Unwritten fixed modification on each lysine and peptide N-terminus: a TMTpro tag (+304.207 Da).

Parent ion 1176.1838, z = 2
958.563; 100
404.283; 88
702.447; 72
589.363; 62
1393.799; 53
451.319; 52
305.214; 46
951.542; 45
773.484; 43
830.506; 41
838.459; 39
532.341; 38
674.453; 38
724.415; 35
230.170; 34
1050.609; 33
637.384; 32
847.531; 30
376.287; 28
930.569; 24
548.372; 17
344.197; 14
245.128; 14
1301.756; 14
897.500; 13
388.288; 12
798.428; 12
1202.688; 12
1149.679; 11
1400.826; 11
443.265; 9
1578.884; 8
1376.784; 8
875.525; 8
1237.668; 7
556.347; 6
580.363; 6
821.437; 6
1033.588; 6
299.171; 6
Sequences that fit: {"VQGIAGQPFVVLNSGEK": "firm, 99%"}
Elemental formula: C94[13C]14H177N23[15N]4O30
Monoisotopic mass: 2350.3506 Da
Precursor mass error: +1.1 ppm
Intensity explained: 88%
Bond coverage: 15 of 16
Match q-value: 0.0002
Organism: Mus musculus
Residues the ladder does not order: P8-F9
Peaks accounted for: 451.32 [y1] | 580.36 [y2] | 637.38 [y3] | 724.42 [y4] | 838.46 [y5] | 951.54 [y6] | 1050.61 [y7] | 1149.68 [y8] | 1393.80 [y10] | 1578.88 [y12] | 404.28 [b1] | 532.34 [b2] | 589.36 [b3] | 702.45 [b4] | 773.48 [b5] | 830.51 [b6] | 958.56 [b7] | 1202.69 [b9] | 1301.76 [b10] | 1400.83 [b11] | 821.44 [y5-NH3] | 1033.59 [y7-NH3] | 1376.78 [y10-NH3] | 376.29 [a1] | 674.45 [a4] | 930.57 [a7] | 245.13 [internal-PF] | 299.17 [internal-QGI] | 344.20 [internal-PFV] | 443.27 [internal-PFVV] | 556.35 [internal-PFVVL] | 305.21 [tag ion]

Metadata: Sample organism: Mus musculus. The sample: strain: C57BL/6J; genotype: wild type; mixed in run: ages 6, 15, 24 and 30 months. Proteolytic enzyme: trypsin. Acquired on Orbitrap Fusion Lumos.